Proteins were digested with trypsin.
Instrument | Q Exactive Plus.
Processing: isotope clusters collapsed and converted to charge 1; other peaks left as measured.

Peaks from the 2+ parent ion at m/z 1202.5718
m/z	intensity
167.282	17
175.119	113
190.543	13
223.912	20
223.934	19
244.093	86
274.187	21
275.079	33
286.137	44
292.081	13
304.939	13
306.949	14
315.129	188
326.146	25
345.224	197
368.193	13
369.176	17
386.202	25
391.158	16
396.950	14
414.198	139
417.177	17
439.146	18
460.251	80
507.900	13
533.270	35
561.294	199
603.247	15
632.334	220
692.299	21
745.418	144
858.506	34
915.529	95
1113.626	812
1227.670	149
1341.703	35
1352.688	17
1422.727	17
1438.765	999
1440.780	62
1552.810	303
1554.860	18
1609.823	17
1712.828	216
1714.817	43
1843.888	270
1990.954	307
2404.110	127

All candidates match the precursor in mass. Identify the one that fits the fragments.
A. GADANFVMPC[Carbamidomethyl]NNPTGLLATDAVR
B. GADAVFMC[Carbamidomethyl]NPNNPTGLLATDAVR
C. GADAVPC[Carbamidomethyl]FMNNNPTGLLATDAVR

GADAVFMC[Carbamidomethyl]NPNNPTGLLATDAVR (B).

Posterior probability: 0.99
Assignments: 1438.765 -> y14 | 1113.626 -> y11 | 1990.954 -> y18 | 1552.810 -> y15 | 1843.888 -> y17 | 632.334 -> y6 | 1712.828 -> y16 | 561.294 -> y5 | 345.224 -> y3 | 315.129 -> b4 | 1227.670 -> y12 | 745.418 -> y7 | 414.198 -> b5 | 175.119 -> y1 | 915.529 -> y9 | 244.093 -> b3 | 460.251 -> y4 | 1341.703 -> y13 | 858.506 -> y8 | 275.079 -> int(C[Carbamidomethyl]N) | 386.202 -> a5 | 326.146 -> int(NPN) | 692.299 -> b7 | 274.187 -> y2 | 439.146 -> int(FMC[Carbamidomethyl]) | 292.081 -> int(MC[Carbamidomethyl])